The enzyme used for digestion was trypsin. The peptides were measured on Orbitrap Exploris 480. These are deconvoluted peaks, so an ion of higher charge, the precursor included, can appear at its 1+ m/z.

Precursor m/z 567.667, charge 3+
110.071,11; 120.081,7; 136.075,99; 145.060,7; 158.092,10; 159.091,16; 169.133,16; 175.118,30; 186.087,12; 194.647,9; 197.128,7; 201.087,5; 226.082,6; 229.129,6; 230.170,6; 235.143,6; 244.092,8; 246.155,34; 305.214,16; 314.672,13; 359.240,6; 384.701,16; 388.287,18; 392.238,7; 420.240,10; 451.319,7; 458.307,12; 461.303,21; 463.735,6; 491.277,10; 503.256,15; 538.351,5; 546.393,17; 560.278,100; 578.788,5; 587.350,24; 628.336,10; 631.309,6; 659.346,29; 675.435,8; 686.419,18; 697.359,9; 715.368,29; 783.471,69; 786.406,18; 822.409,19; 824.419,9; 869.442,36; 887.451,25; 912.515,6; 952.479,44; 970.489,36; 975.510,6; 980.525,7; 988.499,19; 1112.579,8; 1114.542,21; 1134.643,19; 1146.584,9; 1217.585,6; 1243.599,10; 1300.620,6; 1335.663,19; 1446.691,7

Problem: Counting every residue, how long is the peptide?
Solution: Number of residues: 12.

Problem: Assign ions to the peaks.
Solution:
| m/z | ion |
|---|---|
| 175.118 | y1 +R |
| 359.240 | y3 +AL |
| 458.307 | y4 +V |
| 587.350 | y5 +E |
| 686.419 | y6 +V |
| 783.471 | y7 +P |
| 392.238 | y7++ |
| 912.515 | y8 +E |
| 546.393 | b2 +LK(tmtpro) |
| 675.435 | b3 +E |
| 158.092 | y1-NH3 |
| 305.214 | intact tag |

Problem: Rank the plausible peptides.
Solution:
  LK(tmtpro)ENEPVEVALR (prob. 0.95)